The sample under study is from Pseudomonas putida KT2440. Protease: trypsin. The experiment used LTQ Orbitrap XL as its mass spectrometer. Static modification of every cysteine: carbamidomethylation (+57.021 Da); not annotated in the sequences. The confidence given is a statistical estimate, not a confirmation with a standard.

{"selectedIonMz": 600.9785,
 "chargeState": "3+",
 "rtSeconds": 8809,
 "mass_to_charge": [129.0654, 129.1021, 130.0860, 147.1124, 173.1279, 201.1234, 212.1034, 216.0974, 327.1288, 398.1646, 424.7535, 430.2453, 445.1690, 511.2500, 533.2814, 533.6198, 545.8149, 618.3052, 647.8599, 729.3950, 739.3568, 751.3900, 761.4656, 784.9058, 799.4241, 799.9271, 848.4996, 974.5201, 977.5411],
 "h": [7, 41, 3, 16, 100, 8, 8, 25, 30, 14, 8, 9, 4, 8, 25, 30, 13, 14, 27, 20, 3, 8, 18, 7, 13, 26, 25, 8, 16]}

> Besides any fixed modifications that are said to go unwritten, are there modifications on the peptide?
None.

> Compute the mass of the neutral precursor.
1799.914 Da, the result of (m/z minus 1.00728) times 3.

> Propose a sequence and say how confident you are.
#1 TNQYGFLESPYRVVK (prob. 0.99)

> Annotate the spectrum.
129.1021 (y_1-H2O+), 130.0860 (y_1-NH3+), 147.1124 (y_1+), 173.1279 (y_3++), 216.0974 (b_2+), 327.1288 (b_3-NH3+), 424.7535 (y_7++), 545.8149 (y_9++), 647.8599 (y_11++), 729.3950 (y_12++), 761.4656 (y_6+), 784.9058 (y_13-NH3++), 848.4996 (y_7+), 977.5411 (y_8+)

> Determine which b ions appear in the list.
b2.

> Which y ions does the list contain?
y1, y3, y6, y7, y8, y9, y11 and y12.